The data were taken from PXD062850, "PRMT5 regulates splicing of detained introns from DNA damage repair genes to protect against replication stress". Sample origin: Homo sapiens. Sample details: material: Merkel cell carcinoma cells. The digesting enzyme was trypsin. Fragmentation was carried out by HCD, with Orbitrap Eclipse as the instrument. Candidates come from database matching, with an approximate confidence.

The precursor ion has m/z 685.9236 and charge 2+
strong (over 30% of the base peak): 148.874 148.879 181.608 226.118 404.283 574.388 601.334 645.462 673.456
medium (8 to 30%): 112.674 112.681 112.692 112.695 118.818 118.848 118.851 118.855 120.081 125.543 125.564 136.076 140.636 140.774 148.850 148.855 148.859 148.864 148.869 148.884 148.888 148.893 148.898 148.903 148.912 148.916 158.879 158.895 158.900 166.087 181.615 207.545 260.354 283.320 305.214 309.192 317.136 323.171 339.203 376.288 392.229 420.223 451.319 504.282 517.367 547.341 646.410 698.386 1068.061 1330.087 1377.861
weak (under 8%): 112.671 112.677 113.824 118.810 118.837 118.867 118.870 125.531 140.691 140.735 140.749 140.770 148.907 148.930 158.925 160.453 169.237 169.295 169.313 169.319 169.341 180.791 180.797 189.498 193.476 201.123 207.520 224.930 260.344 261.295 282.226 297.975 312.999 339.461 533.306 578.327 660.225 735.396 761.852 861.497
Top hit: [+304.2071]-VLGVPPPQIF (prob. 0.99)
Modified residues: a TMTpro tag on the N-terminus | Chemical formula: C61[13C]7H108N12[15N]2O15 | Calculated monoisotopic mass: 1369.8294 Da | Error: +2.4 ppm | Intensity explained: 33% | Backbone bonds with an ion: 7 of 9 | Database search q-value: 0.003 | Source protein: Palladin (PALLD, Q8WX93) | Position in protein: 1257-1266 | Species: Homo sapiens | Precursor neutral mass: 1369.833 Da
What each peak is:
574.388 b3+
673.456 b4+
601.334 y5+
645.462 a4+
404.283 b1+
376.288 a1+
323.171 internal PPQ
517.367 b2+
305.214 whole tag
120.081 immonium F
698.386 y6+
420.223 internal PPPQ
504.282 y4+
339.203 internal PQI
166.087 y1+
533.306 internal PPPQI